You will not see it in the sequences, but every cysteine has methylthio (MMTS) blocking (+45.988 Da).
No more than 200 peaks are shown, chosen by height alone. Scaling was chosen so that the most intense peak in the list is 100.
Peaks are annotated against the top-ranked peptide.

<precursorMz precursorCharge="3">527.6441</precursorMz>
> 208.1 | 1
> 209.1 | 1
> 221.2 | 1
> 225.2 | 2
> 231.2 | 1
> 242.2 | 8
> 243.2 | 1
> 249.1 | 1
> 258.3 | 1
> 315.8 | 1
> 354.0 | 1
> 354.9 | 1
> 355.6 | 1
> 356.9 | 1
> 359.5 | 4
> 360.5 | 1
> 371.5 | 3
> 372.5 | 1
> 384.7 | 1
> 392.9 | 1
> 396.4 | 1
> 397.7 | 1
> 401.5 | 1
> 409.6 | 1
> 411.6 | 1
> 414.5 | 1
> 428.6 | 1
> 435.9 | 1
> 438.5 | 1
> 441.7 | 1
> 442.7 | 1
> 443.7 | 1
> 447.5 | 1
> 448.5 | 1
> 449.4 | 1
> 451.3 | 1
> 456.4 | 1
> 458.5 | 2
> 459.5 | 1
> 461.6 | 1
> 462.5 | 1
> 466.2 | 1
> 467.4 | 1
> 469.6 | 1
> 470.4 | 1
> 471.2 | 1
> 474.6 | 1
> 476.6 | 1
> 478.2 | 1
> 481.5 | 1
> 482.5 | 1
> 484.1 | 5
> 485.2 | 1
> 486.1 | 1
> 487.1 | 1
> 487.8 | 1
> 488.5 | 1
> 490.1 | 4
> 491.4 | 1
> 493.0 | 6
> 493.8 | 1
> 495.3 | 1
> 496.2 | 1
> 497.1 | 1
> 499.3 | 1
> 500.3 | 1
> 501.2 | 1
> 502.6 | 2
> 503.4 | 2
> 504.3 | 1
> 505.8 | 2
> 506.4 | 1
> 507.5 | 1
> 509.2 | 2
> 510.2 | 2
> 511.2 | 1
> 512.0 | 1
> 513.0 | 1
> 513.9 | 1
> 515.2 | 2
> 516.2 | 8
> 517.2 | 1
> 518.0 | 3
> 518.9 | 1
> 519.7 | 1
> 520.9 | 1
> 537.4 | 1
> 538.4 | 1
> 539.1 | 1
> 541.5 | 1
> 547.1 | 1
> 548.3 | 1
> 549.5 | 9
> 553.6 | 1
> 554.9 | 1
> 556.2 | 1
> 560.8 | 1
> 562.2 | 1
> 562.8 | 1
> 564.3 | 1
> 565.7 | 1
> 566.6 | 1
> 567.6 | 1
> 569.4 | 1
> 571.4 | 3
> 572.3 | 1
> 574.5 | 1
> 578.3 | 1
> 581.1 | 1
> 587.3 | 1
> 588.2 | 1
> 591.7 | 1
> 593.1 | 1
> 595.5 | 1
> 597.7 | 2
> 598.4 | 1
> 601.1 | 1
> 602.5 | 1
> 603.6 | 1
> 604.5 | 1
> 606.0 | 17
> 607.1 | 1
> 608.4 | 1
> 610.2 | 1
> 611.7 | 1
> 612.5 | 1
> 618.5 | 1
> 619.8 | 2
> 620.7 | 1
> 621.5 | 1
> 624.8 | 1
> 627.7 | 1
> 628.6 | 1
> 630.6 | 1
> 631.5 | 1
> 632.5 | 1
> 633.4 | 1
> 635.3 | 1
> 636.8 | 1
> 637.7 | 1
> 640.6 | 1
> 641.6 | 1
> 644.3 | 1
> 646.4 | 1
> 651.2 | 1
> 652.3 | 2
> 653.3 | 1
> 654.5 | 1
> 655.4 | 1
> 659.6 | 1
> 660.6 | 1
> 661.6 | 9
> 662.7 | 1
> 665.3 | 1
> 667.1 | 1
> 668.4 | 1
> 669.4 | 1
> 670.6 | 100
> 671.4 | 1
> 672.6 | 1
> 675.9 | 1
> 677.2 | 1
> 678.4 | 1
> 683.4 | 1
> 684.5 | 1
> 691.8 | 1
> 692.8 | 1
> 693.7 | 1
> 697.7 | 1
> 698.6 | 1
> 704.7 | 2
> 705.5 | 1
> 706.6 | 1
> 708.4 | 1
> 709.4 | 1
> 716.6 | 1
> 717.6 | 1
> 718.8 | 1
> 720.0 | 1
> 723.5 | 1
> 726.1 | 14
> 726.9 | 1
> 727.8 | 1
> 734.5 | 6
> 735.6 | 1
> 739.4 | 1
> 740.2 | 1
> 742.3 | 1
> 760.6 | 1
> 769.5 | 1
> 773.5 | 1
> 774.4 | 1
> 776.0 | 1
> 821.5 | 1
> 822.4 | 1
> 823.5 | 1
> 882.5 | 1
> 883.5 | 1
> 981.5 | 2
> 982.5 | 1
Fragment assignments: [(359.5, "y3"), (571.4, "y5"), (493.0, "y8(2+)"), (549.5, "y9(2+)"), (606.0, "y10(2+)"), (670.6, "y11(2+)"), (734.5, "y12(2+)"), (242.2, "b2"), (371.5, "b3"), (484.1, "y8-H2O(2+)"), (661.6, "y11-H2O(2+)"), (225.2, "b2-NH3"), (360.5, "y3 M+1"), (372.5, "b3 M+1"), (572.3, "y5 M+1")]
Sequence: LQEILYLHLVPSR
Confidence: secure
Explained intensity: 55%
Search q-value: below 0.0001
Protein: FAS1 domain-containing protein (BEMITA_LOCUS13659, A0A9P0CCJ9)

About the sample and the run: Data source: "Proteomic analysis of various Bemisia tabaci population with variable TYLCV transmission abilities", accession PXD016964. The sample was prepared from Bemisia tabaci. Recorded for this sample: material: whole adult insects; medium: cotton seedlings. For digestion, trypsin was used. Instrument | LTQ Orbitrap Velos. Fragment m/z values are accurate only to about 0.5.